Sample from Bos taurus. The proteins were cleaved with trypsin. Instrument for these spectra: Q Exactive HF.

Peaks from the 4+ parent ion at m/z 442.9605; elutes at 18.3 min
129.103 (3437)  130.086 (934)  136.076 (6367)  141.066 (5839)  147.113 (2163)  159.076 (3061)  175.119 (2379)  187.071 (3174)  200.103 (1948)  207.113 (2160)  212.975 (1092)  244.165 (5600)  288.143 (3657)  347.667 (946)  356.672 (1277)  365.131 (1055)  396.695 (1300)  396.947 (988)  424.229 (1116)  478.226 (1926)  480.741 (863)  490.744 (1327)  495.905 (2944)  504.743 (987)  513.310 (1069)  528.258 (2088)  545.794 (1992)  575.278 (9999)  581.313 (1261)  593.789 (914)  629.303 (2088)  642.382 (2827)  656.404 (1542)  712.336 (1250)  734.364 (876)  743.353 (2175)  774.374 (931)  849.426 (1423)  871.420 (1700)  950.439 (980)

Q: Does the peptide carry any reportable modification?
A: No, none.

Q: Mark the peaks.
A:
ion	m/z
a_2	159.076
y_1	175.119
b_2	187.071
y_5^2	288.143
y_6-18^2	347.667
y_6^2	356.672
y_4	478.226
y_13^3	495.905
y_14^3	528.258
y_5	575.278
y_10^2	593.789
y_11^2	629.303
y_6	712.336
y_13^2	743.353
y_8	950.439

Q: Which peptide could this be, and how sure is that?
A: ADPPMAHVTHHPSSER
Reliability: confident